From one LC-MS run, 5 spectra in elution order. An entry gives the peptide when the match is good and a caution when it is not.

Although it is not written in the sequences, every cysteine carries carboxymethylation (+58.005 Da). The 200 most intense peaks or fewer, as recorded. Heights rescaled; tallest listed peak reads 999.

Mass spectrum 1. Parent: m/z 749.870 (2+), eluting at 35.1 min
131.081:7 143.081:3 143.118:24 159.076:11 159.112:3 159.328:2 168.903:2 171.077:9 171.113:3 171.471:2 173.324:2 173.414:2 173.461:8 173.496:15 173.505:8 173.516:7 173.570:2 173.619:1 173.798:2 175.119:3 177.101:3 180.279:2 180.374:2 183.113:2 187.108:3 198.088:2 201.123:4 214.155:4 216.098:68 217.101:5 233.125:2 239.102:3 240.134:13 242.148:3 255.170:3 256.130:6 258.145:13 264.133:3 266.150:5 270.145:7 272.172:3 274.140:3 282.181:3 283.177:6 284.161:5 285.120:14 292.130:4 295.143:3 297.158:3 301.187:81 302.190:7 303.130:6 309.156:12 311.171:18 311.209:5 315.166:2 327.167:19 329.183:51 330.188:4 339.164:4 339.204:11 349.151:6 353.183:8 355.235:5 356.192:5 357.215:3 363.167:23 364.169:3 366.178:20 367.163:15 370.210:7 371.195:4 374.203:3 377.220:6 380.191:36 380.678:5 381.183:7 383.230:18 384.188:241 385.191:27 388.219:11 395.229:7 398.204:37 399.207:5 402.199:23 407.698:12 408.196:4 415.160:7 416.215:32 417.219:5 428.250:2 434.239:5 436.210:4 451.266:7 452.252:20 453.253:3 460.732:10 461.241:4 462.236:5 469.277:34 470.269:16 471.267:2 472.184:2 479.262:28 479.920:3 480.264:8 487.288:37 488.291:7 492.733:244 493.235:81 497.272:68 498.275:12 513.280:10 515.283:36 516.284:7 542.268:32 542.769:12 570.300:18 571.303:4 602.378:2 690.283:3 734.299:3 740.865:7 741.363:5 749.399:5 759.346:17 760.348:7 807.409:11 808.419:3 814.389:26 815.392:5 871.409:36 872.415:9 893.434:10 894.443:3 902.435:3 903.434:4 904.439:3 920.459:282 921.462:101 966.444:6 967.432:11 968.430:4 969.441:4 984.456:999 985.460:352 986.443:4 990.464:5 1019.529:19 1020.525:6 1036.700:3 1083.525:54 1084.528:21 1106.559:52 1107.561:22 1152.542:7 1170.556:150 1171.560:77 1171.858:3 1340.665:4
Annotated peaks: 175.119 y1 | 272.172 y2 | 513.280 y5 | 570.300 y6 | 814.389 y8 | 407.698 y8²⁺ | 871.409 y9 | 436.210 y9²⁺ | 984.456 y10 | 492.733 y10²⁺ | 542.268 y11²⁺ | 1340.665 y14 | 159.076 b2 | 216.098 b3 | 329.183 b4 | 416.215 b5 | 515.283 b6 | 1083.525 b12 | 1170.556 b13 | 807.409 y9-CH4SO | 920.459 y10-CH4SO | 966.444 y10-H2O | 967.432 y10-NH3 | 460.732 y10-CH4SO²⁺ | 1019.529 y11-CH4SO | 1106.559 y12-CH4SO | 198.088 b3-H2O | 311.171 b4-H2O | 398.204 b5-H2O | 497.272 b6-H2O | 1152.542 b13-H2O | 131.081 a2 | 301.187 a4 | 388.219 a5 | 487.288 a6 | 740.865 parent-H2O²⁺ | 143.081 int(P(+15.99)G-CO) | 143.118 int(GI-CO) | 159.112 int(SV-CO) | 171.077 int(P(+15.99)G) | 171.113 int(GI) | 183.113 int(IS-H2O) | 187.108 int(SV) | 201.123 int(IS) | 240.134 int(GIS-H2O) | 242.148 int(AGI) | 258.145 int(GIS) | 270.145 int(VP(+15.99)G) | 357.215 int(GISV) | 472.184 int(P(+15.99)GPM(+15.99)G) | 217.101 b3 13C | 302.190 a4 13C | 330.188 b4 13C | 399.207 b5-H2O 13C | 408.196 y8²⁺ 13C | 417.219 b5 13C | 488.291 a6 13C | 493.235 y10²⁺ 13C | 498.275 b6-H2O 13C | 516.284 b6 13C | 542.769 y11²⁺ 13C | 571.303 y6 13C | 741.363 parent-H2O²⁺ 13C | 808.419 y9-CH4SO 13C | 815.392 y8 13C | 872.415 y9 13C | 921.462 y10-CH4SO 13C | 968.430 y10-NH3 13C | 969.441 y10-NH3 13C2 | 985.460 y10 13C | 1020.525 y11-CH4SO 13C | 1084.528 b12 13C | 1107.561 y12-CH4SO 13C | 1171.560 b13 13C
What it could be:
1. SAGISVP(+15.99)GPM(+15.99)GPSGPR, probability 60%
2. SAGISVP(+15.99)GP(+15.99)MGPSGPR, probability 15%
3. none of these, probability 25%
Positional isomers that this scan does not fully resolve.

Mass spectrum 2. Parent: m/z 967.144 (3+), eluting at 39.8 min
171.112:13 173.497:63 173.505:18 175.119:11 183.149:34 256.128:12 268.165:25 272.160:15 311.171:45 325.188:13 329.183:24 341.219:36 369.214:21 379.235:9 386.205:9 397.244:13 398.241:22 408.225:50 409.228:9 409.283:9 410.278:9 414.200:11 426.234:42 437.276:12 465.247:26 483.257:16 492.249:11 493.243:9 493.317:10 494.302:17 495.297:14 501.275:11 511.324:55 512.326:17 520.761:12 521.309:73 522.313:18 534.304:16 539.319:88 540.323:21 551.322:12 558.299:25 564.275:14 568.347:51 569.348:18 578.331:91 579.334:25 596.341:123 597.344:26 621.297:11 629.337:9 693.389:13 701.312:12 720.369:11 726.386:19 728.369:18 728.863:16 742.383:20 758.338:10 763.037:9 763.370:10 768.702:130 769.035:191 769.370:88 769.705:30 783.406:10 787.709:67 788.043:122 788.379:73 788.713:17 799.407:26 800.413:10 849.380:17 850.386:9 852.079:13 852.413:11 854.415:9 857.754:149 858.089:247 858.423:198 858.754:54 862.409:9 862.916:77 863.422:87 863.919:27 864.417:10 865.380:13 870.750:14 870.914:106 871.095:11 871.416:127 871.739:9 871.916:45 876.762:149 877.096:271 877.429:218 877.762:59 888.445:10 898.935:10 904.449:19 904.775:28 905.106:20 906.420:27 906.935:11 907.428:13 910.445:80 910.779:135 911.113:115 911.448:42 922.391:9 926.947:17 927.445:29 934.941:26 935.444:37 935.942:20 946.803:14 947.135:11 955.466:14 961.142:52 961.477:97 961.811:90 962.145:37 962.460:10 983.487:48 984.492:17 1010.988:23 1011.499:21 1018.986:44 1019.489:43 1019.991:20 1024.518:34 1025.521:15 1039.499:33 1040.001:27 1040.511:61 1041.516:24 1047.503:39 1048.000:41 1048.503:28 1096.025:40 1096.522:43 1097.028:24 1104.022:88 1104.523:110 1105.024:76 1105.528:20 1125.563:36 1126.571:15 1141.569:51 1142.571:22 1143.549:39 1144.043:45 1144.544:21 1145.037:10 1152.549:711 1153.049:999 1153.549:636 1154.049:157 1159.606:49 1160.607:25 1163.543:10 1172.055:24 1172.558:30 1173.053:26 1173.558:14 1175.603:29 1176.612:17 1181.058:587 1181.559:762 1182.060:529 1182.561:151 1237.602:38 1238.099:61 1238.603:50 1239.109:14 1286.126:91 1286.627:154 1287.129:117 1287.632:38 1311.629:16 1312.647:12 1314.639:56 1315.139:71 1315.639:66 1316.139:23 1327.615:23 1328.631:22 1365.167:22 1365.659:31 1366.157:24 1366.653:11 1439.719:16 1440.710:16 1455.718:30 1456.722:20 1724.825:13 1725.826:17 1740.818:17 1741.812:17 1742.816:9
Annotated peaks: 175.119 y1 | 501.275 y5 | 558.299 y6 | 629.337 y7 | 742.383 y8 | 799.407 y9 | 983.487 y11 | 492.249 y11²⁺ | 1040.511 y12 | 520.761 y12²⁺ | 1141.569 y13 | 1327.615 y15 | 1455.718 y16 | 728.369 y16²⁺ | 1740.818 y19 | 870.914 y19²⁺ | 906.420 y20²⁺ | 934.941 y21²⁺ | 1018.986 y23²⁺ | 1047.503 y24²⁺ | 1104.022 y25²⁺ | 1152.549 y26²⁺ | 1181.058 y27²⁺ | 1237.602 y28²⁺ | 1286.126 y29²⁺ | 1314.639 y30²⁺ | 876.762 y30³⁺ | 1365.167 y31²⁺ | 910.445 y31³⁺ | 171.112 b2 | 272.160 b3 | 329.183 b4 | 426.234 b5 | 539.319 b6 | 596.341 b7 | 693.389 b8 | 1159.606 b14 | 862.409 y19-NH3²⁺ | 1143.549 y26-H2O²⁺ | 1172.055 y27-H2O²⁺ | 311.171 b4-H2O | 408.225 b5-H2O | 521.309 b6-H2O | 578.331 b7-H2O | 871.416 b20-NH3²⁺ | 398.241 a5 | 511.324 a6 | 568.347 a7 | 961.142 parent-H2O³⁺ | 256.128 int(TGP) | 268.165 int(GPI) | 325.188 int(GPIG) | 369.214 int(LTGP) | 414.200 int(P(+15.99)GDK) | 493.243 int(PP(+15.99)GPAG) | 409.228 b5-H2O 13C | 512.326 a6 13C | 522.313 b6-H2O 13C | 540.323 b6 13C | 569.348 a7 13C | 579.334 b7-H2O 13C | 597.344 b7 13C | 800.413 y9 13C | 871.916 b20-NH3²⁺ 13C | 877.096 y30³⁺ 13C | 877.429 y30³⁺ 13C2 | 877.762 y30³⁺ 13C3 | 910.779 y31³⁺ 13C | 911.113 y31³⁺ 13C2 | 911.448 y31³⁺ 13C3 | 935.444 y21²⁺ 13C | 935.942 y21²⁺ 13C2 | 961.477 parent-H2O³⁺ 13C | 961.811 parent-H2O³⁺ 13C2 | 962.145 parent-H2O³⁺ 13C3 | 984.492 y11 13C | 1019.489 y23²⁺ 13C | 1019.991 y23²⁺ 13C2 | 1041.516 y12 13C | 1048.000 y24²⁺ 13C | 1048.503 y24²⁺ 13C2 | 1104.523 y25²⁺ 13C | 1105.024 y25²⁺ 13C2 | 1105.528 y25²⁺ 13C3 | 1142.571 y13 13C | 1144.043 y26-H2O²⁺ 13C | 1144.544 y26-H2O²⁺ 13C2 | 1145.037 y26-H2O²⁺ 13C3 | 1153.049 y26²⁺ 13C | 1153.549 y26²⁺ 13C2 | 1154.049 y26²⁺ 13C3 | 1160.607 b14 13C | 1172.558 y27-H2O²⁺ 13C | 1173.053 y27-H2O²⁺ 13C2 | 1173.558 y27-H2O²⁺ 13C3 | 1181.559 y27²⁺ 13C | 1182.060 y27²⁺ 13C2 | 1182.561 y27²⁺ 13C3 | 1238.099 y28²⁺ 13C | 1238.603 y28²⁺ 13C2 | 1239.109 y28²⁺ 13C3 | 1286.627 y29²⁺ 13C | 1287.129 y29²⁺ 13C2 | 1287.632 y29²⁺ 13C3 | 1315.139 y30²⁺ 13C | 1315.639 y30²⁺ 13C2 | 1316.139 y30²⁺ 13C3 | 1365.659 y31²⁺ 13C | 1366.157 y31²⁺ 13C2 | 1366.653 y31²⁺ 13C3 | 1456.722 y16 13C | 1741.812 y19 13C | 1742.816 y19 13C2
What it could be:
1. GLTGPIGPP(+15.99)GPAGAP(+15.99)GDKGETGPSGP(+15.99)AGPTGAR, probability 70%
2. none of these, probability 30%

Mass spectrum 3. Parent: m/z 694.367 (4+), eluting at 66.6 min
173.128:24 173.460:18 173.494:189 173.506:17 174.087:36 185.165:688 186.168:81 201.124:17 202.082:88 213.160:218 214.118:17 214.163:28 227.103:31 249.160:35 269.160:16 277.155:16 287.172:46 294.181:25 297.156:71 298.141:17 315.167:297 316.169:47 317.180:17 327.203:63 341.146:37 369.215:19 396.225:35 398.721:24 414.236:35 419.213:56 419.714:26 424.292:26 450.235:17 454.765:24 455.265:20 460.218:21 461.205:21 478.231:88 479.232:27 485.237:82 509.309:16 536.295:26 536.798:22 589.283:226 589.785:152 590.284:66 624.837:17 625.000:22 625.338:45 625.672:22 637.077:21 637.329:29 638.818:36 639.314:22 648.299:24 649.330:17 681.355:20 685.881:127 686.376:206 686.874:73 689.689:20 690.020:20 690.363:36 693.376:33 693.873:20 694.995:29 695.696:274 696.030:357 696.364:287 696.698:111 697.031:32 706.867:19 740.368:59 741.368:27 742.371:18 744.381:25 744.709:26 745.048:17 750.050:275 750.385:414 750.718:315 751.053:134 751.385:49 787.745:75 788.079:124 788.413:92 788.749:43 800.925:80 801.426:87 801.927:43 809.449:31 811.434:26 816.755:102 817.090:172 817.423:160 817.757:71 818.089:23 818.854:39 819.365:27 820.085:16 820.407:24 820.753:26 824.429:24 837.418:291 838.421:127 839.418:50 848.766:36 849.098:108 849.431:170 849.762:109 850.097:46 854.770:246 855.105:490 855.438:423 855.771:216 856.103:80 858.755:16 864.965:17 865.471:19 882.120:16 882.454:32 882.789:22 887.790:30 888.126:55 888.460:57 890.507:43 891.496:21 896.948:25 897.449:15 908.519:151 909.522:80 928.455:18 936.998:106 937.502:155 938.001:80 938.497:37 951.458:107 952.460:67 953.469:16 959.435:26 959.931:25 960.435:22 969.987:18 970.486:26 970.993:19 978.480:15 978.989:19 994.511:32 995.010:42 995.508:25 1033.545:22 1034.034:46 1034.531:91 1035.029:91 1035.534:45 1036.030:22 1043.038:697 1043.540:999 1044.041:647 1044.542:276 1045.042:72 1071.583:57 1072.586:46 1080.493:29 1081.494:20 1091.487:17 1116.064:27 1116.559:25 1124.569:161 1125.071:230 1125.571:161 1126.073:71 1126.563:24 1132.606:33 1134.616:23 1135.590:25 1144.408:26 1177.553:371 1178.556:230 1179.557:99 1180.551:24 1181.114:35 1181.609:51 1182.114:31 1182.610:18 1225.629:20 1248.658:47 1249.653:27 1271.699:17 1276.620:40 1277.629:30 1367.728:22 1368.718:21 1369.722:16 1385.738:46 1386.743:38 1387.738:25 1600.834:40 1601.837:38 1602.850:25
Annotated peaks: 294.181 y2 | 740.368 y6 | 837.418 y7 | 419.213 y7²⁺ | 951.458 y8 | 1080.493 y9 | 1177.553 y10 | 589.283 y10²⁺ | 1276.620 y11 | 638.818 y11²⁺ | 1600.834 y14 | 800.925 y14²⁺ | 864.965 y15²⁺ | 936.998 y17²⁺ | 625.000 y17³⁺ | 994.511 y18²⁺ | 1043.038 y19²⁺ | 1124.569 y20²⁺ | 750.050 y20³⁺ | 1181.114 y21²⁺ | 787.745 y21³⁺ | 816.755 y22³⁺ | 854.770 y23³⁺ | 887.790 y24³⁺ | 213.160 b2 | 327.203 b3 | 414.236 b4 | 277.155 y2-NH3 | 1034.034 y19-H2O²⁺ | 1034.531 y19-NH3²⁺ | 1116.064 y20-NH3²⁺ | 396.225 b4-H2O | 509.309 b5-H2O | 185.165 a2 | 173.128 int(SL-CO) | 174.087 int(NS-CO) | 201.124 int(SL) | 202.082 int(NS) | 214.118 int(VN) | 227.103 int(PE) | 297.156 int(NSL-H2O) | 298.141 int(PP(+15.99)S) | 315.167 int(NSL) | 341.146 int(PEN) | 424.292 int(PVKV) | 478.231 int(NSLY) | 485.237 int(PDGSK) | 186.168 a2 13C | 214.163 b2 13C | 316.169 int(NSL) 13C | 419.714 y7²⁺ 13C | 479.232 int(NSLY) 13C | 589.785 y10²⁺ 13C | 590.284 y10²⁺ 13C2 | 625.338 y17³⁺ 13C | 625.672 y17³⁺ 13C2 | 639.314 y11²⁺ 13C | 741.368 y6 13C | 742.371 y6 13C2 | 750.385 y20³⁺ 13C | 750.718 y20³⁺ 13C2 | 751.053 y20³⁺ 13C3 | 788.079 y21³⁺ 13C | 788.413 y21³⁺ 13C2 | 788.749 y21³⁺ 13C3 | 801.426 y14²⁺ 13C | 801.927 y14²⁺ 13C2 | 817.090 y22³⁺ 13C | 817.423 y22³⁺ 13C2 | 817.757 y22³⁺ 13C3 | 838.421 y7 13C | 839.418 y7 13C2 | 855.105 y23³⁺ 13C | 855.438 y23³⁺ 13C2 | 855.771 y23³⁺ 13C3 | 865.471 y15²⁺ 13C | 888.126 y24³⁺ 13C | 888.460 y24³⁺ 13C2 | 937.502 y17²⁺ 13C | 938.001 y17²⁺ 13C2 | 938.497 y17²⁺ 13C3 | 952.460 y8 13C | 953.469 y8 13C2 | 995.010 y18²⁺ 13C | 995.508 y18²⁺ 13C2 | 1035.029 y19-NH3²⁺ 13C | 1035.534 y19-NH3²⁺ 13C2 | 1036.030 y19-NH3²⁺ 13C3 | 1043.540 y19²⁺ 13C | 1044.041 y19²⁺ 13C2 | 1044.542 y19²⁺ 13C3 | 1081.494 y9 13C | 1116.559 y20-NH3²⁺ 13C | 1125.071 y20²⁺ 13C | 1125.571 y20²⁺ 13C2 | 1126.073 y20²⁺ 13C3 | 1178.556 y10 13C | 1179.557 y10 13C2 | 1180.551 y10 13C3 | 1181.609 y21²⁺ 13C | 1182.114 y21²⁺ 13C2 | 1182.610 y21²⁺ 13C3 | 1277.629 y11 13C | 1601.837 y14 13C | 1602.850 y14 13C2
What it could be:
1. LVNSLYPDGSKPVKVPENPP(+15.99)SM(+15.99)VFK, probability 70%
2. none of these, probability 30%

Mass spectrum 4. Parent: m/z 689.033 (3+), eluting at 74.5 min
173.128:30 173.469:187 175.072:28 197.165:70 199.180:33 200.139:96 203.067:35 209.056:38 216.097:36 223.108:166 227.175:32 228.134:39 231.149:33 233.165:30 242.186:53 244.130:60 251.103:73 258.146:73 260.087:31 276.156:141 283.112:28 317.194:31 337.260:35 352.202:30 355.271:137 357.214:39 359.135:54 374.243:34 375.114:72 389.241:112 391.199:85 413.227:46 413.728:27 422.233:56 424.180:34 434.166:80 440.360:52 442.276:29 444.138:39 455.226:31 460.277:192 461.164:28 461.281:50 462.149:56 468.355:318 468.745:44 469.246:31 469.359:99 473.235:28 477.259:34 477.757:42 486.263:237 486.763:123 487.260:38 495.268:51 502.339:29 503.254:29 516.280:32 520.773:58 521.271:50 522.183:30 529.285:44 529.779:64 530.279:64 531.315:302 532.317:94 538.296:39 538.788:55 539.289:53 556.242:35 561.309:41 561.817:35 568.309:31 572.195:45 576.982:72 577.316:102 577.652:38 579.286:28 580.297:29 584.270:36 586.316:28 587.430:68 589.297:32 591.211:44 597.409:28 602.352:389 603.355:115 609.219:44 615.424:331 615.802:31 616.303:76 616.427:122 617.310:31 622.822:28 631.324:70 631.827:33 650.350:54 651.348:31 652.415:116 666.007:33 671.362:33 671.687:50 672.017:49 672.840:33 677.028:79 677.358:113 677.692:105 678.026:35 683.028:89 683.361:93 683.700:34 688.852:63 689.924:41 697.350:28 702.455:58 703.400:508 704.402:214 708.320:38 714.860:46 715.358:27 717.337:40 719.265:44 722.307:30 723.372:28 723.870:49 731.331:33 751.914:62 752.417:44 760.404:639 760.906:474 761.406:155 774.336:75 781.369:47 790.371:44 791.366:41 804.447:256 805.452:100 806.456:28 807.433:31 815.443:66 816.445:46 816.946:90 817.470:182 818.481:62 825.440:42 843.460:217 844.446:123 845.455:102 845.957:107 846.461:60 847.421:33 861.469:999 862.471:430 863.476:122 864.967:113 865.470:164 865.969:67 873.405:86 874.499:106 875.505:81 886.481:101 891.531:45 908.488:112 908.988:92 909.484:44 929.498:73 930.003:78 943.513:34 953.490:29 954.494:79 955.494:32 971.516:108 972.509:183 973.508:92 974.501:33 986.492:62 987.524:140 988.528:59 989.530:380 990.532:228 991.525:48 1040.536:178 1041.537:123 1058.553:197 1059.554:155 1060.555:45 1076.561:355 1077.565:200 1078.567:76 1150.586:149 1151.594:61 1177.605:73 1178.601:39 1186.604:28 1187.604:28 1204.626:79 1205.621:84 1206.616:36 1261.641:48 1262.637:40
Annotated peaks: none made
What it could be: no confident match

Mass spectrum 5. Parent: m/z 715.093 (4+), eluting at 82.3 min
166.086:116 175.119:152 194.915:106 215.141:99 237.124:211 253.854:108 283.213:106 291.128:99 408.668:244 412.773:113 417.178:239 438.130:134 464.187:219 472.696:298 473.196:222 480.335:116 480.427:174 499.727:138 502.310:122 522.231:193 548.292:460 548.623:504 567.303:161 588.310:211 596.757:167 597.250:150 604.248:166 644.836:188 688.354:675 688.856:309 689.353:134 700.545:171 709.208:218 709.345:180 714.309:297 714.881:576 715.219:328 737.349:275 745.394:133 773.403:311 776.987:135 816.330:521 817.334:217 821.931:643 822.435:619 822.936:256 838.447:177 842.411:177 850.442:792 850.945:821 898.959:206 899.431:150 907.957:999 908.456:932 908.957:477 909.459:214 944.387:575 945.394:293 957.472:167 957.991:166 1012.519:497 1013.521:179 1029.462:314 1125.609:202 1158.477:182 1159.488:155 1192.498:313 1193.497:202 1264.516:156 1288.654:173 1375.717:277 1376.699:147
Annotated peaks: 175.119 y1 | 588.310 y5 | 838.447 y7 | 1012.519 y9 | 1125.609 y10 | 1288.654 y11 | 644.836 y11²⁺ | 1375.717 y12 | 688.354 y12²⁺ | 773.403 y14²⁺ | 821.931 y15²⁺ | 548.292 y15³⁺ | 850.442 y16²⁺ | 567.303 y16³⁺ | 907.957 y17²⁺ | 842.411 y23³⁺ | 604.248 b4 | 816.330 b6 | 408.668 b6²⁺ | 944.387 b7 | 472.696 b7²⁺ | 522.231 b8²⁺ | 1158.477 b9 | 898.959 y17-H2O²⁺ | 899.431 y17-NH3²⁺ | 464.187 b7-NH3²⁺ | 473.196 b7²⁺ 13C | 548.623 y15³⁺ 13C | 688.856 y12²⁺ 13C | 689.353 y12²⁺ 13C2 | 817.334 b6 13C | 822.435 y15²⁺ 13C | 822.936 y15²⁺ 13C2 | 850.945 y16²⁺ 13C | 908.456 y17²⁺ 13C | 908.957 y17²⁺ 13C2 | 909.459 y17²⁺ 13C3 | 945.394 b7 13C | 1013.521 y9 13C | 1159.488 b9 13C
What it could be:
1. NW(+31.99)RDPDQVDGPGLSYLSSHIANVER, probability 85%
2. none of these, probability 15%
Theoretical neutral mass: 2856.3427 Da
Intensity explained: 70%
Bonds covered: 15 of 24
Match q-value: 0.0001
Order taken from the database: N1-W2, R3-D4, P5-D6, G12-L13, H19-I20, A21-E24

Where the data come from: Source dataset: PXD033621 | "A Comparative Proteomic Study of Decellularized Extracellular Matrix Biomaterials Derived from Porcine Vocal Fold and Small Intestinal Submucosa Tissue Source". The sample originates from Sus scrofa. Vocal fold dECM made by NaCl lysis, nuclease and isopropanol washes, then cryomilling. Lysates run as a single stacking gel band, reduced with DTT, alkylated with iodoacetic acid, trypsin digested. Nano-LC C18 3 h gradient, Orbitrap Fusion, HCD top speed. Sample details: material: small intestinal submucosa; treatment: decellularized (commercial). Protease used: trypsin. Instrument = Orbitrap Fusion.